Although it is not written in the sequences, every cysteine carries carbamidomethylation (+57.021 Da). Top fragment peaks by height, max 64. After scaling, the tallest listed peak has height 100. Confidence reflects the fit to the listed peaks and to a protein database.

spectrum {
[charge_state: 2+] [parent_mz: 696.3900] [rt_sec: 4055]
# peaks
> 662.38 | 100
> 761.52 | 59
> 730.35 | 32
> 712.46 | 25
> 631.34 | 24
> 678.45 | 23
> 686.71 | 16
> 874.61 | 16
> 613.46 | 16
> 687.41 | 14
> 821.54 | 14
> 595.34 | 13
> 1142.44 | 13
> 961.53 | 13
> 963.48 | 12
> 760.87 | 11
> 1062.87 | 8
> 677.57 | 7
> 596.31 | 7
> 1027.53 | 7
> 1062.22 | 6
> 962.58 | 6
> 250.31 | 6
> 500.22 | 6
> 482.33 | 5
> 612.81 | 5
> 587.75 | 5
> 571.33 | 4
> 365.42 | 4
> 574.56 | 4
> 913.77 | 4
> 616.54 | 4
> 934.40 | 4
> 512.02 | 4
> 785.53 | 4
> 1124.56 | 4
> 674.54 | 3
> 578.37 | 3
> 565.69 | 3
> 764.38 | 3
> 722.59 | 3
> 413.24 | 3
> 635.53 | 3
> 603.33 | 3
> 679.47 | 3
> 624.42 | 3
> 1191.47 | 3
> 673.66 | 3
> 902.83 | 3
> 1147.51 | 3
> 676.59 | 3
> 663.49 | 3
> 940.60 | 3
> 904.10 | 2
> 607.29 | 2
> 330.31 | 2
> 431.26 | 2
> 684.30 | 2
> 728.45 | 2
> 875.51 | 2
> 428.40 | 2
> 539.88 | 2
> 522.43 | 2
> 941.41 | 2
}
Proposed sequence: SLETSLVPLSDPK(+6) (0.99)
Elemental formula: C55[13C]6H104N14O22; Share of listed intensity explained: 62%; Bonds covered: 8 of 12; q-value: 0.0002; Precursor neutral mass: 1390.765 Da
Annotation:
- y2+ +PK(+6), 250.31
- y6+, 662.38
- y7+ +V, 761.52
- y8+ +L, 874.61
- y9+ +S, 961.53
- b3+ +SLE, 330.31
- b4+ +T, 431.26
- b6+ +SL, 631.34
- b7+ +V, 730.35
- b9+ +PL, 940.60
- b10+ +S, 1027.53
- b11+ +D, 1142.44
- b4-H2O+, 413.24
- b5-H2O+, 500.22
- b6-H2O+, 613.46
- b7-H2O+, 712.46
- b11-H2O+, 1124.56
- a6+, 603.33
- parent-H2O++, 687.41
- y6+ isotope, 663.49
- y8+ isotope, 875.51
- y9+ isotope, 962.58

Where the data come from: The sample was sourced from Mus musculus. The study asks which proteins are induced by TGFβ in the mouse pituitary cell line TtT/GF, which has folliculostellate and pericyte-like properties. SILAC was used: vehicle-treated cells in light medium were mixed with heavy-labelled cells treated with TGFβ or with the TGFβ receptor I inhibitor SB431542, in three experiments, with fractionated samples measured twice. Conditions of this sample: strain: TtT/GF; material: cultured cells; silac mix: vehicle (light) and TGFβ (heavy); fraction: fraction 3. Digestion enzyme: trypsin. Measured on LTQ Orbitrap. Fragment tolerance: 0.5 m/z.